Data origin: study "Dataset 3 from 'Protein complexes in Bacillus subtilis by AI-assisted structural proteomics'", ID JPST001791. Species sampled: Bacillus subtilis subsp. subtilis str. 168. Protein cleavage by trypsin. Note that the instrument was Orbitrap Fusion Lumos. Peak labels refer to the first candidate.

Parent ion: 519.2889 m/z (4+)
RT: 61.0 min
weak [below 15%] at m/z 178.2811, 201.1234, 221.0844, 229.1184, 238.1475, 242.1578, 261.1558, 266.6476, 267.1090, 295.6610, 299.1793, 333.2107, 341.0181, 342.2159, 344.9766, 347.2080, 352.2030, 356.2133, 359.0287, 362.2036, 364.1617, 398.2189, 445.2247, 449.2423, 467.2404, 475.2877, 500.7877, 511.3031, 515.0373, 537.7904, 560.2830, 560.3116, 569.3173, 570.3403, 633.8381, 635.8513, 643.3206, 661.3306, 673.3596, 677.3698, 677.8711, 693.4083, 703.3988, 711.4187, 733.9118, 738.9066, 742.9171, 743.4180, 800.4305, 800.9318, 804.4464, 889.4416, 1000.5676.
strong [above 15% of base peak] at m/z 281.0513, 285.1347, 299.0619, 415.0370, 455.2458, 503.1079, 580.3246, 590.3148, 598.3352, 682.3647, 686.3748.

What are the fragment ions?
internal-LS = 201.12, internal-ID = 229.12, y4 2+ = 238.15, y2 = 261.16, internal-EH = 267.11, b2 = 285.13, y5 2+ = 295.66, b6-H2O 2+ = 347.21, y6 2+ = 352.20, b6 2+ = 356.21, y3 = 362.20, internal-PEH = 364.16, b3 = 398.22, y12 3+ = 455.25, y4 = 475.29, y9 2+ = 500.79, b4 = 511.30, prec-NH3 4+ = 515.04, b9 2+ = 537.79, internal-PEHPV = 560.28, y10-H2O 2+ = 560.31, y10 2+ = 569.32, a5 = 570.34, b5-H2O = 580.32, y5 = 590.31, b5 = 598.34, y11 2+ = 633.84, b11 2+ = 635.85, internal-PEHPVT = 661.33, y12-H2O 2+ = 673.36, b12-H2O 2+ = 677.37, b12-H2O 2+ M+1 = 677.87, y12 2+ = 682.36, b12 2+ = 686.37, b6-H2O = 693.41, y6 = 703.40, b6 = 711.42, b13-H2O 2+ = 733.91, y13 2+ = 738.91, b13 2+ = 742.92, b14 2+ = 800.43, b14 2+ M+1 = 800.93, y7 = 804.45, y9 = 1000.57

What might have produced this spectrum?
FHILSLPEHPVTIDLTNK (secure)

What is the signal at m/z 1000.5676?
The ion y9 accounts for m/z 1000.5676: the last 9 residues (PVTIDLTNK), charge 1+.

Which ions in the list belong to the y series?
y2, y3, y4, y5, y6, y7, y9, y10, y11, y12 and y13.